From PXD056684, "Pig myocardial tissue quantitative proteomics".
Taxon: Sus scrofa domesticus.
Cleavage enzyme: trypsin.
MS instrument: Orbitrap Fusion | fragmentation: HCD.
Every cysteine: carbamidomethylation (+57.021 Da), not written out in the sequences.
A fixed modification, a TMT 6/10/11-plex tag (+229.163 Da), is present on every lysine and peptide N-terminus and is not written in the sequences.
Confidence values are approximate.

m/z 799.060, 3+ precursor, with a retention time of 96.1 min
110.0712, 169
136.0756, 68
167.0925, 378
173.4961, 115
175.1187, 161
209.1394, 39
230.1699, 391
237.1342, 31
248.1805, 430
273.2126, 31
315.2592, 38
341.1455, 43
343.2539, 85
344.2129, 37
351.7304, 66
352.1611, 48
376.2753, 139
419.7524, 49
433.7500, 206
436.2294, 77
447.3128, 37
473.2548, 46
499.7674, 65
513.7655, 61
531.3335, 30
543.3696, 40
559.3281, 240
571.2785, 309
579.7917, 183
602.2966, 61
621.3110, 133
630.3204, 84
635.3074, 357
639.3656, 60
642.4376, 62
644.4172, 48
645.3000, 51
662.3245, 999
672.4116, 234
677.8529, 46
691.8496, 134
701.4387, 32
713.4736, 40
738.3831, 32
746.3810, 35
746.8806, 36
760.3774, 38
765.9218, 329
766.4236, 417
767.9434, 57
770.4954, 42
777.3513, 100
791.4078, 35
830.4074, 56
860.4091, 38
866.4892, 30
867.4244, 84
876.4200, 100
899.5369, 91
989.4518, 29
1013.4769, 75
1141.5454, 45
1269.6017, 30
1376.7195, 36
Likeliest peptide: ITVVAGEYNTEETEPTEQR
Certainty: 90%
Chemical formula: C99[13C]4H164N25[15N]O39 | Explained intensity: 15% | Bond coverage: 10 of 18 | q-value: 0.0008 | Protein match: Coagulation factor IX (F9, P16293) | Location: 231-249 | Organism: Sus scrofa | Precursor neutral mass: 2394.158 Da | Order taken from the database: T2-V3, Y8-E11, T13-E14, P15-Q18
Matched peaks:
110.0712, 169 ?
136.0756, 68 imm. Y
167.0925, 378 ?
173.4961, 115 ?
175.1187, 161 y1
209.1394, 39 ?
230.1699, 391 whole tag
237.1342, 31 ?
248.1805, 430 ?
273.2126, 31 ?
315.2592, 38 a1
341.1455, 43 ?
343.2539, 85 b1
344.2129, 37 ?
351.7304, 66 ?
352.1611, 48 ?
376.2753, 139 ?
419.7524, 49 ?
433.7500, 206 ?
436.2294, 77 ?
447.3128, 37 ?
473.2548, 46 ?
499.7674, 65 ?
513.7655, 61 ?
531.3335, 30 ?
543.3696, 40 b3
559.3281, 240 ?
571.2785, 309 ?
579.7917, 183 ?
602.2966, 61 ?
621.3110, 133 ?
630.3204, 84 y5
635.3074, 357 ?
639.3656, 60 ?
642.4376, 62 b4
644.4172, 48 ?
645.3000, 51 ?
662.3245, 999 ?
672.4116, 234 ?
677.8529, 46 ?
691.8496, 134 ?
701.4387, 32 ?
713.4736, 40 b5
738.3831, 32 ?
746.3810, 35 ?
746.8806, 36 ?
760.3774, 38 ?
765.9218, 329 ?
766.4236, 417 ?
767.9434, 57 ?
770.4954, 42 b6
777.3513, 100 ?
791.4078, 35 ?
830.4074, 56 ?
860.4091, 38 y7
866.4892, 30 ?
867.4244, 84 ?
876.4200, 100 ?
899.5369, 91 b7
989.4518, 29 y8
1013.4769, 75 ?
1141.5454, 45 ?
1269.6017, 30 ?
1376.7195, 36 ?